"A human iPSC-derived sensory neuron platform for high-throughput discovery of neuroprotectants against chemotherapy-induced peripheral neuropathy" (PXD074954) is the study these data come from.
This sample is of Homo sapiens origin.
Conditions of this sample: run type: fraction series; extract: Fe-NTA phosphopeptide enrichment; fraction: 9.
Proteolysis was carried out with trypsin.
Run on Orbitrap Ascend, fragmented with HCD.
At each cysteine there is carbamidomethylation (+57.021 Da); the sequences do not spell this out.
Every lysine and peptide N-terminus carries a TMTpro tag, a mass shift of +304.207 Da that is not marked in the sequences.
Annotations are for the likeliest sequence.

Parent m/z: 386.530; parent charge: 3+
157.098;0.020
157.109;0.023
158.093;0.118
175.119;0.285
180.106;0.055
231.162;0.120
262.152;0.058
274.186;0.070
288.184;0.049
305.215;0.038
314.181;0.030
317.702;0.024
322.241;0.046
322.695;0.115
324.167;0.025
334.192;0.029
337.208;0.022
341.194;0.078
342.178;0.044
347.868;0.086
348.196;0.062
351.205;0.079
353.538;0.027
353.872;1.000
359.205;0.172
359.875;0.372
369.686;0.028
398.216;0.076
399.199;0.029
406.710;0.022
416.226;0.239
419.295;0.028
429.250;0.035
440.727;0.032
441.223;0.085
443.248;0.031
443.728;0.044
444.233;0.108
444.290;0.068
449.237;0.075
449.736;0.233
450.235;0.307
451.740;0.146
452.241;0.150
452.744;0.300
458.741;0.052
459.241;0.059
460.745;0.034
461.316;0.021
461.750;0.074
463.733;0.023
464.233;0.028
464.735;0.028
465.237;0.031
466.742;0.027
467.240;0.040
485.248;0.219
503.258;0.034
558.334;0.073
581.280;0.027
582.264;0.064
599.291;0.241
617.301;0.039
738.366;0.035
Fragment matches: 157.109: y1-H2O, 158.093: y1-NH3, 175.119: y1, 180.106: y3^2, 231.162: b1^2, 262.152: y2, 288.184: b2^2, 305.215: tag ion, 322.695: b3-H3PO4^2, 341.194: y3-H2O, 342.178: y3-NH3, 351.205: b4-H3PO4^2, 353.872: p-H3PO4^3, 359.205: y3, 398.216: y4-H2O, 399.199: y4-NH3, 416.226: y4, 443.248: b6-H3PO4^2, 461.316: b1, 485.248: y5-H3PO4, 558.334: b2-NH3, 599.291: y6-H3PO4
Leading candidate: RNS[Phospho]GPSR, confident, 99%
PTMs: phosphorylation on S3
Chemical formula: C37[13C]7H78N15[15N]2O17P
Monoisotopic mass: 1156.5675 Da
Intensity explained: 51%
From protein: Calcium homeostasis endoplasmic reticulum protein (CHERP, Q8IWX8)
Location: 732-738